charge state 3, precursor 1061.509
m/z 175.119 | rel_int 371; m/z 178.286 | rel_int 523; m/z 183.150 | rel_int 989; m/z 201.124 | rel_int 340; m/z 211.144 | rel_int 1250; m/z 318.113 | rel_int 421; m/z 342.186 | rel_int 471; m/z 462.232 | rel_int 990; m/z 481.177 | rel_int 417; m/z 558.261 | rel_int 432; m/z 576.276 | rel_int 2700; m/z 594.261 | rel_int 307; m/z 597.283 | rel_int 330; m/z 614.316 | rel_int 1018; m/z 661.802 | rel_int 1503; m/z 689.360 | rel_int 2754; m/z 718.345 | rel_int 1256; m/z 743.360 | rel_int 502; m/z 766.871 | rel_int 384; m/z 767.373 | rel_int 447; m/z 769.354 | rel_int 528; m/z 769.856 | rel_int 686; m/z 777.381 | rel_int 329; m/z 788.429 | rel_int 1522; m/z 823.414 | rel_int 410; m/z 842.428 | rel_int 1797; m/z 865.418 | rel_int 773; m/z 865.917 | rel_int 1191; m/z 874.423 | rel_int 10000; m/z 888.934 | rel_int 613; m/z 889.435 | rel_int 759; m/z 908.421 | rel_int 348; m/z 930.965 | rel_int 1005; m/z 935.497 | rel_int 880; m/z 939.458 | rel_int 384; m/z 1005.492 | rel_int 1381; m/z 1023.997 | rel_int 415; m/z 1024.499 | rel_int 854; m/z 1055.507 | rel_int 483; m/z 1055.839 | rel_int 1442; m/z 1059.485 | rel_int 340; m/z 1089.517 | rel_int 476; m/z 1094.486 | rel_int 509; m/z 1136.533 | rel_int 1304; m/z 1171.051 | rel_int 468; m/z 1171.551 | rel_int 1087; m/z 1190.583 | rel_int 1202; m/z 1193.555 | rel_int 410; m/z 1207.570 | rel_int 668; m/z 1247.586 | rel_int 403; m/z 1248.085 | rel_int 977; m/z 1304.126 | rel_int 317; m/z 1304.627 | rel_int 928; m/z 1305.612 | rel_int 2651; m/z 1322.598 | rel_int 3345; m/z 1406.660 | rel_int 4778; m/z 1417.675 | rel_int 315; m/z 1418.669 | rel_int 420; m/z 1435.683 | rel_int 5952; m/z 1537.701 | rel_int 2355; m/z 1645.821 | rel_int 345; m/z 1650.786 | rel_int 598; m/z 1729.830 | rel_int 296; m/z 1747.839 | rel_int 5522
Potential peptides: {"DIKEQEVYMGEIPLMTDN(-17.03)GTFVINGTER": "70%", "another sequence or form": "30%"}
Observed mass: 3181.505 Da
Assigned peaks:
ion	m/z
y(1) +R	175.12
y(4) +GTE	462.23
y(5) +N	576.28
y(6) +I	689.36
y(7) +V	788.43
y(8) +F	935.50
y(11) +N(-17.03)GT	1190.58
y(12) +D	1305.61
y(13) +T	1406.66
y(14) +M	1537.70
y(14)^2	769.35
y(15) +L	1650.79
y(16) +P	1747.84
y(16)^2	874.42
y(17)^2 +I	930.97
y(19)^2 +GE	1024.00
y(20)^2 +M	1089.52
y(21)^2 +Y	1171.05
b(5)	614.32
b(6) +E	743.36
b(7) +V	842.43
b(8) +Y	1005.49
b(9) +M	1136.53
b(10) +G	1193.56
b(10)^2	597.28
b(11) +E	1322.60
b(11)^2	661.80
b(12) +I	1435.68
b(12)^2	718.35
b(13)^2 +P	766.87
b(14) +L	1645.82
b(14)^2	823.41
b(15)^2 +M	888.93
b(16)^2 +T	939.46
b(22)^2	1247.59
b(23)^2 +I	1304.13
y(5)-H2O	558.26
y(16)-H2O	1729.83
y(16)-H2O^2	865.42
y(16)-NH3^2	865.92
b(12)-H2O	1417.68
a(2)	201.12
parent-H2O^3	1055.51
parent-NH3^3	1055.84
int. IP-CO	183.15
int. IP	211.14
int. MGE	318.11
int. PLM	342.19
int. YMGE	481.18
b(13)^2 iso1	767.37
y(14)^2 iso1	769.86
b(15)^2 iso1	889.44
y(19)^2 iso1	1024.50
y(21)^2 iso1	1171.55
b(22)^2 iso1	1248.09
b(23)^2 iso1	1304.63
b(12)-H2O iso1	1418.67

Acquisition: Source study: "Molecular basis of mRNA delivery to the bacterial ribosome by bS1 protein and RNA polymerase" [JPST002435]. Biological source: Escherichia coli. Conditions of this sample: fraction: peptide SEC fraction 6. Enzyme used for proteolysis: trypsin. Instrument: Orbitrap Fusion Lumos; fragmentation: HCD.